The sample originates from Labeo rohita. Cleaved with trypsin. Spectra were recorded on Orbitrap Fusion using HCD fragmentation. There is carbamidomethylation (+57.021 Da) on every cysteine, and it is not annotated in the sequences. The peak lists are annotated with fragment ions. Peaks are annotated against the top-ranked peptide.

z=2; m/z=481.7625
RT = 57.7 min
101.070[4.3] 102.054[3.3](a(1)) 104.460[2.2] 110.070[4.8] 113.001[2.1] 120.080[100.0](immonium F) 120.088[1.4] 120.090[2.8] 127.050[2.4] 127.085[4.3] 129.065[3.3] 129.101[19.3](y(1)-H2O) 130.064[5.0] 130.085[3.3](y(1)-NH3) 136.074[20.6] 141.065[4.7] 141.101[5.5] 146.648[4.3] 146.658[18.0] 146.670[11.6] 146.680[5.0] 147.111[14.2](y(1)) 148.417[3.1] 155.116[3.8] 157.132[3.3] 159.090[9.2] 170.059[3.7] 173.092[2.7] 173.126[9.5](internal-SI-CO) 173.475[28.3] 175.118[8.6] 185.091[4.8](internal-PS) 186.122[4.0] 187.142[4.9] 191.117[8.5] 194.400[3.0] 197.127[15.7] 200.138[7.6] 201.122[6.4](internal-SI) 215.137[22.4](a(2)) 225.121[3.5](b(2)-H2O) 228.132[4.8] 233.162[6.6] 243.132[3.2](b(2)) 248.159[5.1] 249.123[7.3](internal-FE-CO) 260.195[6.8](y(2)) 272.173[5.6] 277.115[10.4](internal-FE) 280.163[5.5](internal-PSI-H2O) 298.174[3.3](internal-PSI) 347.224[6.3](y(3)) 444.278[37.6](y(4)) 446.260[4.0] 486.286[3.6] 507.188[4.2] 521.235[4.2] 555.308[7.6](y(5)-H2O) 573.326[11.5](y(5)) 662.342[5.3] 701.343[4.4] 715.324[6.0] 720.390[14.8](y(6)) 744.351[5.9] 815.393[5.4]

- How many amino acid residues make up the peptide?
  Its length is 8 residues.

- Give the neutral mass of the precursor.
  Take the m/z, subtract 1.00728, multiply what remains by 2, and you get 961.510 Da.

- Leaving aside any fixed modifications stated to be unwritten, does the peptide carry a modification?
  Modifications to report: none.

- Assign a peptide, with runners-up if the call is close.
  ELFEPSIK - 99%

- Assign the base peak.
  The identity of the m/z 120.080 peak is immonium F: the immonium ion of phenylalanine.